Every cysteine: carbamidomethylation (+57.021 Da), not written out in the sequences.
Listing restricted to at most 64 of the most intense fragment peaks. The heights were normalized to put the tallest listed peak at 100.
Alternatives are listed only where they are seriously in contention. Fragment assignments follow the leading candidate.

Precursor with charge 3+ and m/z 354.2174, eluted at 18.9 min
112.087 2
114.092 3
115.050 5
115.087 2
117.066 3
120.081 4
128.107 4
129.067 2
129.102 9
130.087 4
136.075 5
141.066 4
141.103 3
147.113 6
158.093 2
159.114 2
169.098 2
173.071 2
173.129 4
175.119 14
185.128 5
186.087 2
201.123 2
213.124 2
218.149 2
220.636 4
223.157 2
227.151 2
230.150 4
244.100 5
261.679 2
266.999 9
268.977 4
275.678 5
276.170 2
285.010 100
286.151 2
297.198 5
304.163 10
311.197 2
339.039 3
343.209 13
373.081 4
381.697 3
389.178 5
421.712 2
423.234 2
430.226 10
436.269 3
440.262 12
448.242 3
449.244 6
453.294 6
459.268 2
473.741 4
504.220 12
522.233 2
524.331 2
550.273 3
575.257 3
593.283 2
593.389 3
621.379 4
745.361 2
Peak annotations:
mz,ion
175.119,y1 +R
343.209,y3 +PA
440.262,y4 +P
220.636,y4++
453.294,b4
227.151,b4++
275.678,b5++ +P
621.379,b6 +A
311.197,b6++
158.093,y1-NH3
423.234,y4-NH3
436.269,b4-NH3
593.389,a6
112.087,R-NH3 immonium
Top candidate: KRPAPAPPAR (very high)
Formula: C47H81N17O11
Precursor mass error: +0.2 ppm
Bond coverage: 5 of 9
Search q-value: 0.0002
Protein: TRAF-type domain-containing protein (A0A8R2AUX7)
Organism: Bombyx mori
Neutral mass: 1059.630 Da
Residues whose order the peaks leave open: K1-A4, P8-A9

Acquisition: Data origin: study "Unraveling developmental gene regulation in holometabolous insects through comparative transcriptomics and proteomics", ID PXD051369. The specimen is from Bombyx mori. Recorded for this sample: material: whole animal; time: egg, freshly laid (white); stage: egg. Proteolytic enzyme: trypsin. Fragmentation by HCD; spectra measured on Orbitrap Exploris 480.